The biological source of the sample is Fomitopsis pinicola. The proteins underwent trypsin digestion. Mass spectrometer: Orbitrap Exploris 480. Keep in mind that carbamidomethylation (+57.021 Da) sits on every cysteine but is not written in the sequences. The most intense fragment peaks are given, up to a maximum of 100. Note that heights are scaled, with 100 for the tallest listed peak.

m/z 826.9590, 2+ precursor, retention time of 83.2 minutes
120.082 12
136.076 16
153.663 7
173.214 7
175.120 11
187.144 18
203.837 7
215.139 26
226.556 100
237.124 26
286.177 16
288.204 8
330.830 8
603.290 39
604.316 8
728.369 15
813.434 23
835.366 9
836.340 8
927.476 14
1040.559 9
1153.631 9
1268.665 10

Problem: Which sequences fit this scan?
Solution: TLAVDLLNPLPETEK
ID confidence: 0.99

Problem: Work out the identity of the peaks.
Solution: 187.14 -> a2, 215.14 -> b2, 286.18 -> b3, 603.29 -> y5, 813.43 -> y7, 927.48 -> y8, 1040.56 -> y9, 1153.63 -> y10, 1268.67 -> y11

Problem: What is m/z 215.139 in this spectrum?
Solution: The peak at m/z 215.139 comes from b2, that is, the first 2 residues (TL), charge 1+.